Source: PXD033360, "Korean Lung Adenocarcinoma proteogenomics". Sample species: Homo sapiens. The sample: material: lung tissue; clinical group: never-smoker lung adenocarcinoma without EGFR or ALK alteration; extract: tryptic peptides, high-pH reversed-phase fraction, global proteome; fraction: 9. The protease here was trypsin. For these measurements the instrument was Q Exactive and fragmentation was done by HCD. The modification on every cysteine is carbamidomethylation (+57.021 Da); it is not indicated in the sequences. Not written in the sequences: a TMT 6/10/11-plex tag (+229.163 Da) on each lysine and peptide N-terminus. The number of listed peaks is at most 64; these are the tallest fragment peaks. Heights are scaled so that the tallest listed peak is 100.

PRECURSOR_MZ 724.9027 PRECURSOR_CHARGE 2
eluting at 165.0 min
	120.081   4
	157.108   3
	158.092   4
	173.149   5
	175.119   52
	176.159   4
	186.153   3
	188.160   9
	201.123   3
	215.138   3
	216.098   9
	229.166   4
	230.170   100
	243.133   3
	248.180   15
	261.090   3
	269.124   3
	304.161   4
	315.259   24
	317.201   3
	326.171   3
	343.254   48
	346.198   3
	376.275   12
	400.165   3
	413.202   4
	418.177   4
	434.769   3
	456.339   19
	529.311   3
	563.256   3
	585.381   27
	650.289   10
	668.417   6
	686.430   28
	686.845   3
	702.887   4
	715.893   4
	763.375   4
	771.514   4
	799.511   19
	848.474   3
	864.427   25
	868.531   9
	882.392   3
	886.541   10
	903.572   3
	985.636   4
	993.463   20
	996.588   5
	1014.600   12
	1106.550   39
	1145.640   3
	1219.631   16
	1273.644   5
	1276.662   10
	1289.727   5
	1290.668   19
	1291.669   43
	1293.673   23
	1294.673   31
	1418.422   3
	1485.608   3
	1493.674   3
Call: LLETLSQMER
Conf.: confident
Mods: only the fixed ones
Elemental formula: C59[13C]4H110N15[15N]O20S
Theoretical neutral mass: 1447.7908 Da
Error: +0.1 ppm
Cleavages seen: 9 of 9
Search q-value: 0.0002
Taxon: Homo sapiens
Neutral mass: 1447.791 Da
Stretches of unproven order: none
Interpreted peaks: 230.170 whole tag; 175.119 y(1); 343.254 b(1); 1106.550 y(9); 686.430 b(4); 585.381 b(3); 864.427 y(7); 315.259 a(1); 993.463 y(8); 456.339 b(2); 799.511 b(5); 1014.600 b(7); 650.289 y(5); 886.541 b(6); 868.531 b(6)-H2O; 216.098 int(SQ); 668.417 b(4)-H2O; 996.588 b(7)-H2O; 771.514 a(5); 158.092 y(1)-NH3; 304.161 y(2); 763.375 y(6); 418.177 y(3)-NH3; 715.893 parent-H2O^2+; 1145.640 b(8); 243.133 int(LE); 563.256 y(4); 215.138 int(TL); 201.123 int(LS); 261.090 int(ME); 157.108 y(1)-H2O